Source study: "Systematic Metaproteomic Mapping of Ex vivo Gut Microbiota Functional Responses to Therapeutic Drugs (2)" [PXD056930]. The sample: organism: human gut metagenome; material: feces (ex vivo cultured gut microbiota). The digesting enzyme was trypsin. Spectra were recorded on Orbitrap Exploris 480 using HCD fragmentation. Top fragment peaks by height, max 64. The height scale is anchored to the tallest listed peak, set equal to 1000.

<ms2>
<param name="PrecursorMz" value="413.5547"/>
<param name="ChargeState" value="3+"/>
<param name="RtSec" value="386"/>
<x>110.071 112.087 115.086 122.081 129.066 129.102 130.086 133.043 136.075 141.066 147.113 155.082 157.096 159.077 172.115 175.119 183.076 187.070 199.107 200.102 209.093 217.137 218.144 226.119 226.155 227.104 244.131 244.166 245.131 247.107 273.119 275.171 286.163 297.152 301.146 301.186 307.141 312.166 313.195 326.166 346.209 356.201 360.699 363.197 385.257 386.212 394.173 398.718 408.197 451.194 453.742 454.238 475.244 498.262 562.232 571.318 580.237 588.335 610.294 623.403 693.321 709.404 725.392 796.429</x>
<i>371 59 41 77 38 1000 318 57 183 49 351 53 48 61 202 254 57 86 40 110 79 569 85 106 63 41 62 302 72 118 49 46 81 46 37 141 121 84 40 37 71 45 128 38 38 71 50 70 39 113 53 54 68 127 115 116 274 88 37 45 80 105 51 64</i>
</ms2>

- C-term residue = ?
  The residue is lysine (K).

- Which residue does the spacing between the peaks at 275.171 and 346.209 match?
  A residue mass of 71.037, that of alanine (A), matches the observed gap of 71.038.

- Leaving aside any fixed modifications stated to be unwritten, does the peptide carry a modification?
  None.

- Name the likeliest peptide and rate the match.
  DKAQAHIEAGAK (high, 99%)

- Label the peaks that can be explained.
  y1-H2O 129.102 | H immonium 110.071 | y1 147.113 | y1-NH3 130.086 | y10 2+ 498.262 | internal AGA 200.102 | b2-H2O 226.119 | y6 588.335 | y4 346.209 | y8 2+ 398.718 | y5 475.244 | y8 796.429 | b2 244.131 | y9-NH3 2+ 454.238 | y9-H2O 2+ 453.742 | y7 725.392 | b3-H2O 297.152 | y3 275.171 | b2-NH3 227.104 | internal AQAH 408.197 | y7 2+ 363.197 | b6 2+ 326.166